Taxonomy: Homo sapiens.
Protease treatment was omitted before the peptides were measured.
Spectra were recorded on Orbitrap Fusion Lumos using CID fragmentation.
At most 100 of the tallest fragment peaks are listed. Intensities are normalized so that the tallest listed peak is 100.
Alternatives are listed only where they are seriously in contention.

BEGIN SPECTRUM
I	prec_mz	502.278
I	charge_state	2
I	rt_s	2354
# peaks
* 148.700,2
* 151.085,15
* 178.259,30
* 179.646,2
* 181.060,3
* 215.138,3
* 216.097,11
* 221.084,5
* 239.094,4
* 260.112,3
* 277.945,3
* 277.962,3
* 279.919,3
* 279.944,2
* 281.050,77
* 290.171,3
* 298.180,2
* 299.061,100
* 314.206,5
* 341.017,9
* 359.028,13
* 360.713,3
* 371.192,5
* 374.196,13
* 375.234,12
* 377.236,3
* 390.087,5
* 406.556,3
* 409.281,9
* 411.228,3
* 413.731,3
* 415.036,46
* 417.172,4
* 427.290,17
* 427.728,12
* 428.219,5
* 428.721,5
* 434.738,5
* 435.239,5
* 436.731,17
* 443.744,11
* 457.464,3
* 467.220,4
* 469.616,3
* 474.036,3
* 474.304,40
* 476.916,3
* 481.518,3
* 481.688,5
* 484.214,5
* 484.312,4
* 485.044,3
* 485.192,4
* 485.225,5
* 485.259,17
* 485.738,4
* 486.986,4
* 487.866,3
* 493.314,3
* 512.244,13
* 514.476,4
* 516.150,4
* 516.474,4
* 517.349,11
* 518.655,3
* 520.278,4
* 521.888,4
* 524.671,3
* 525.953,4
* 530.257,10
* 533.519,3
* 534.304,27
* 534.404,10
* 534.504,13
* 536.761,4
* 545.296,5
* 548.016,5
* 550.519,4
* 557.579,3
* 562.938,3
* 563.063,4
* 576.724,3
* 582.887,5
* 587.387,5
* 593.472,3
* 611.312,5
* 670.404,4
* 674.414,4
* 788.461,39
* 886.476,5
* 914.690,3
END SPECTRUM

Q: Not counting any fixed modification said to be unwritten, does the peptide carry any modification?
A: No.

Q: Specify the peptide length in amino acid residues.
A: Peptide length = 9 residues.

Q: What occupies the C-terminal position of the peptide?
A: Residue: leucine or isoleucine (L/I).

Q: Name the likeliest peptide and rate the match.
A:
1. SQNSIVSRI	almost certain, 99%

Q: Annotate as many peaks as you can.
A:
216.097  b2
375.234  y3
417.172  b4
427.728  b8-18(2+)
428.219  b8-17(2+)
428.721  b8-17(2+) isotope
436.731  b8(2+)
474.304  y4
512.244  b5-18
530.257  b5
587.387  y5
611.312  b6-18
674.414  y6
788.461  y7

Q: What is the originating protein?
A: SH3 domain-containing protein 19 (SH3D19, Q5HYK7), residues 9 to 17.

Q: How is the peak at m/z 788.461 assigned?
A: The peak at m/z 788.461 is assigned to y7, which represents the last 7 residues (NSIVSRI), charge 1+.

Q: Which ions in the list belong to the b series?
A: b2, b4, b5 and b8.